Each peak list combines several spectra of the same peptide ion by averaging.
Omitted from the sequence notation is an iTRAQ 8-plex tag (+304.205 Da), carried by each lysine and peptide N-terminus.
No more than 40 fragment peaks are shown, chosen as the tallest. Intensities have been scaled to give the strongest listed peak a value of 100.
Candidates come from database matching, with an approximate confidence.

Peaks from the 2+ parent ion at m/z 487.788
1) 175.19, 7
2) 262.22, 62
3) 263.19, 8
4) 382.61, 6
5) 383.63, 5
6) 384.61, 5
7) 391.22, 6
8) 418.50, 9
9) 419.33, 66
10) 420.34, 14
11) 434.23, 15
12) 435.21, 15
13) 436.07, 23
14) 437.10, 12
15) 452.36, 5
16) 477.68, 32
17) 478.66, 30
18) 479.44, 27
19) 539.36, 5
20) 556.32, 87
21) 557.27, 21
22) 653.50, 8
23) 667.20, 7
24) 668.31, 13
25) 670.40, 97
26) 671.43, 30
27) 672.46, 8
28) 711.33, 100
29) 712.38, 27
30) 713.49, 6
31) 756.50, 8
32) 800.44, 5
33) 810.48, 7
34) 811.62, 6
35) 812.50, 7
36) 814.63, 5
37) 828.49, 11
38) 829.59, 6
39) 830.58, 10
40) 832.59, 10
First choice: NPVGGAR
Chance of being right: 80%
Close rivals: anything else 20%
Annotation:
ion	m/z
y1	175.19
y6	556.32
b1	419.33
b6	800.44
y6-17	539.36
a1	391.22
b1 iso1	420.34
y6 iso1	557.27

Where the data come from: In terms of species, the sample is from Arabidopsis thaliana. The peptide ions were fragmented by CID. Fragments were measured at unit resolution, so match them within 0.5 m/z.